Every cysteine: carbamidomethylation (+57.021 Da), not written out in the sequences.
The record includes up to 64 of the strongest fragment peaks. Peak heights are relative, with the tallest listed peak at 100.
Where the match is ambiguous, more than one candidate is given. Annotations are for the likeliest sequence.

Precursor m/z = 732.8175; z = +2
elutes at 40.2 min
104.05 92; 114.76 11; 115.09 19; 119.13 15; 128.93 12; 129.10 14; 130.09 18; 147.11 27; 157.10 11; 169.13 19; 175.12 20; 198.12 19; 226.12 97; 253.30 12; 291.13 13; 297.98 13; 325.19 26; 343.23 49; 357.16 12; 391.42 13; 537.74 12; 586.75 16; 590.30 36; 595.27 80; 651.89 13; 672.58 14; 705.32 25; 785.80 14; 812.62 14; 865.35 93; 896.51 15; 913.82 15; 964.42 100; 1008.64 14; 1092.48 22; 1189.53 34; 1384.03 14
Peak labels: y1 +K at 147.11; y3 +PV at 343.23; y5 +SC at 590.30; y6 +D at 705.32; y7 +C at 865.35; y8 +V at 964.42; y9 +Q at 1092.48; y10 +P at 1189.53; y10++ at 595.27; y1-H2O at 129.10; y1-NH3 at 130.09; y9-H2O++ at 537.74; y10-NH3++ at 586.75; int PQ-CO at 198.12; int PQ at 226.12; int PQV at 325.19; int MPQ at 357.16; imm. M at 104.05
Top hit: SGMPQVCDSCPVK (prob. 99%)
PTMs: only the fixed ones
Elemental formula: C58H97N17O21S3
Monoisotopic mass: 1463.6207 Da
Precursor error: -0.2 ppm
Intensity explained: 74%
Bonds covered: 8 of 12
Protein match: Si:ch211-210b2.2 (LOC115569421, A0A671TIB5)
Position in protein: 482-494
Order taken from the database: S1-M3, S9-C10, P11-V12

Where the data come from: The sample under study is from Sparus aurata. Experimental condition: material: skin mucus; treatment: hypoxia. Digested with trypsin. Which instrument? Q Exactive.